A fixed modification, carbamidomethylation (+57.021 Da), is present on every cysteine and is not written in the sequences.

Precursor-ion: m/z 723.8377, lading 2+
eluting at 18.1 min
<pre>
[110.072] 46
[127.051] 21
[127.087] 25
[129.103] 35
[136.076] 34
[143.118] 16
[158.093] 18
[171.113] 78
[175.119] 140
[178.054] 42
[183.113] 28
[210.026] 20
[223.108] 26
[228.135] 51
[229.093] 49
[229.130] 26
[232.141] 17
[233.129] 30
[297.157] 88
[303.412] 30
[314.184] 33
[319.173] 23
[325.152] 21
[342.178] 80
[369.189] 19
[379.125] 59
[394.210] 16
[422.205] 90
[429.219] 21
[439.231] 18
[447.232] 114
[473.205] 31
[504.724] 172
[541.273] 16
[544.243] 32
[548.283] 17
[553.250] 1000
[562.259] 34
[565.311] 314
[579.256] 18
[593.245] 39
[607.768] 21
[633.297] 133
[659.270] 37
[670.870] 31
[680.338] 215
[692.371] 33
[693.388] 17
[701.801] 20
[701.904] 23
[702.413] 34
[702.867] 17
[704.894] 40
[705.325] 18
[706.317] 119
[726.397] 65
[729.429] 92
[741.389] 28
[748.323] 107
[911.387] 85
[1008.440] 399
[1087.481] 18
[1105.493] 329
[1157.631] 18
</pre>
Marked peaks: y1 +R 175.119, y2 +G 232.141, y3 +S 319.173, y4 +Q 447.232, y5 +D 562.259, y6 +A 633.297, y7 +D 748.323, y8 +Y 911.387, y9 +P 1008.440, y9++ 504.724, y10 +P 1105.493, y10++ 553.250, b2 +LG 171.113, b3 +G 228.135, b4 +N 342.178, b5 +P 439.231, y1-NH3 158.093, y4-H2O 429.219, y5-H2O 544.243, y10-H2O 1087.481, b4-NH3 325.152, b5-NH3 422.205, a2 143.118, a4 314.184, int(GGN) 229.093, int(PPYD) 473.205, int(PPYDAD) 659.270, imm. Y 136.076
Peptide call: LGGNPPYDADQSGR
Confidence: very high
Mods: none
Chemical formula: C60H91N19O23
Precursor error: +5.1 ppm
Intensity explained: 65%
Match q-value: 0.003
Protein's organism: Candidatus Nitrospira
Termini: one end was not made by the enzyme
Residues the ladder does not order: L1-G2

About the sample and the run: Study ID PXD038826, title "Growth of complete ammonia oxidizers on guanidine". Sample from Candidatus Nitrospira inopinata. Proteolysis was carried out with trypsin. The fragmentation method was HCD, and the measurements were made on Q Exactive HF.